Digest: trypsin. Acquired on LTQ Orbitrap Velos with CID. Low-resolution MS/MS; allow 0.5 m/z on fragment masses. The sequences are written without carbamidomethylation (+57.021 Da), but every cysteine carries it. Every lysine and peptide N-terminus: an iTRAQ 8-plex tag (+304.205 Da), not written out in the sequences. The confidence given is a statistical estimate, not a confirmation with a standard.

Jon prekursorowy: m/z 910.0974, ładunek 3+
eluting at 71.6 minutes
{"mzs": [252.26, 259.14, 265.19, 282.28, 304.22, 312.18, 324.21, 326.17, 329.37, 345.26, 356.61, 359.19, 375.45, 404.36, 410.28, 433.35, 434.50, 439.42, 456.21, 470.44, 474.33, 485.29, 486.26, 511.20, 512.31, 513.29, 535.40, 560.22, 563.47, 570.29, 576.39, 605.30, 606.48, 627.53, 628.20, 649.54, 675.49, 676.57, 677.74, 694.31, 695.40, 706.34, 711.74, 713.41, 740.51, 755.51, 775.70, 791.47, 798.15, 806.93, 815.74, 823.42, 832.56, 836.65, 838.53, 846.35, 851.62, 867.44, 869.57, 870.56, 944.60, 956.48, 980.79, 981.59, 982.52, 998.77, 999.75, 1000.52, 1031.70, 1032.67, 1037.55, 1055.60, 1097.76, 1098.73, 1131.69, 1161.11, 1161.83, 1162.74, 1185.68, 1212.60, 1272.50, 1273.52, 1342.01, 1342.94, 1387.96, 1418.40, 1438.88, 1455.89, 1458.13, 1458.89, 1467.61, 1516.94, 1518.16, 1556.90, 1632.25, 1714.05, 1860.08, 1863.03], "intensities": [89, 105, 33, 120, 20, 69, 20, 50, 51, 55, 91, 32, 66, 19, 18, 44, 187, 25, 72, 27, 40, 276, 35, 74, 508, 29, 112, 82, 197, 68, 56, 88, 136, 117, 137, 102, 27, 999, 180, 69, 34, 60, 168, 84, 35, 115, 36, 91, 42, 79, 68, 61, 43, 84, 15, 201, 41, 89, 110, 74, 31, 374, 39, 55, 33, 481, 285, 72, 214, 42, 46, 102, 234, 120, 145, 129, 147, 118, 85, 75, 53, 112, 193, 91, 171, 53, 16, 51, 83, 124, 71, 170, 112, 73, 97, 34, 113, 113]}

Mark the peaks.
375.45 = y(3); 512.31 = y(4); 627.53 = y(5); 740.51 = y(6); 869.57 = y(7); 998.77 = y(8); 1097.76 = y(9); 1212.60 = y(10); 1455.89 = y(12); 434.50 = b(1); 563.47 = b(2); 676.57 = b(3); 1031.70 = b(6); 1387.96 = b(9); 1516.94 = b(10); 1860.08 = b(13); 851.62 = y(7)-H2O; 981.59 = y(8)-NH3; 1714.05 = b(12)-NH3; 513.29 = y(4) isotope; 677.74 = b(3) isotope; 870.56 = y(7) isotope; 982.52 = y(8)-NH3 isotope; 999.75 = y(8) isotope; 1032.67 = b(6) isotope; 1098.73 = y(9) isotope

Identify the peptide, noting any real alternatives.
EEIPEEELNEDVEEIDHAER
Reliability: 99%

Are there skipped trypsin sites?
None present.